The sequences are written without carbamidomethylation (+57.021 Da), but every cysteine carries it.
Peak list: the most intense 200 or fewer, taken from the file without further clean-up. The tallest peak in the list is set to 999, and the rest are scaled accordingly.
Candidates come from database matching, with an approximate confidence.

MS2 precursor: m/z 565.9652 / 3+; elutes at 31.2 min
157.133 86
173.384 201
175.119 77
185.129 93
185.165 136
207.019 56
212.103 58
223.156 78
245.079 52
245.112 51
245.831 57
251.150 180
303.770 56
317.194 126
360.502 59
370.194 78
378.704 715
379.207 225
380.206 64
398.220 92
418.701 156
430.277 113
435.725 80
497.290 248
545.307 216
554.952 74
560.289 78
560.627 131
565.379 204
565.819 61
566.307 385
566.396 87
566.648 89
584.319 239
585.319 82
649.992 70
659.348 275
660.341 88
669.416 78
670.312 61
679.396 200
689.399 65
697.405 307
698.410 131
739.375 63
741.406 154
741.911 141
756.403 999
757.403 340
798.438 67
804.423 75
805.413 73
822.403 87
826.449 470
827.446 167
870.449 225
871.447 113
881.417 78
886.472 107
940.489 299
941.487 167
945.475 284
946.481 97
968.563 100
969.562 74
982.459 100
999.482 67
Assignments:
157.133,LA-CO internal
175.119,y1
185.129,LA internal
212.103,NP internal
223.156,a2
251.150,b2
317.194,y3
370.194,y7-NH3²⁺
378.704,y7²⁺
379.207,y7²⁺ 13C
380.206,b3-H2O
398.220,b3
430.277,y4
435.725,y8²⁺
497.290,b4
545.307,y5
560.289,parent-NH3³⁺
560.627,parent-NH3³⁺ 13C
584.319,b5
585.319,b5 13C
659.348,y6
679.396,b6-H2O
697.405,b6
698.410,b6 13C
739.375,y7-NH3
756.403,y7
757.403,y7 13C
826.449,b7
827.446,b7 13C
870.449,y8
871.447,y8 13C
940.489,b8
941.487,b8 13C
982.459,y9-NH3
999.482,y9
Proposed peptides:
- HLFVSLENPNDLAAR: 0.99
Mods: none; Chemical formula: C75H118N22O23; Theoretical neutral mass: 1694.8740 Da; Error: -0.1 ppm; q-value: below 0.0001; From protein: 1,3-propanediol dehydrogenase (dhaT, A0A0D8FV32); Measured neutral mass: 1694.874 Da; Order not fixed by the main ion series: H1-L2

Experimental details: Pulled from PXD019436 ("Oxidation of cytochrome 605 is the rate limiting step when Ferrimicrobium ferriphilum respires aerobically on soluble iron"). The sample material stems from Ferrimicrobium acidiphilum DSM 19497. Conditions of this sample: strain: DSM 19497; material: cells. Digestion of the proteins employed trypsin. The instrument was Orbitrap Fusion, and the fragmentation method was HCD.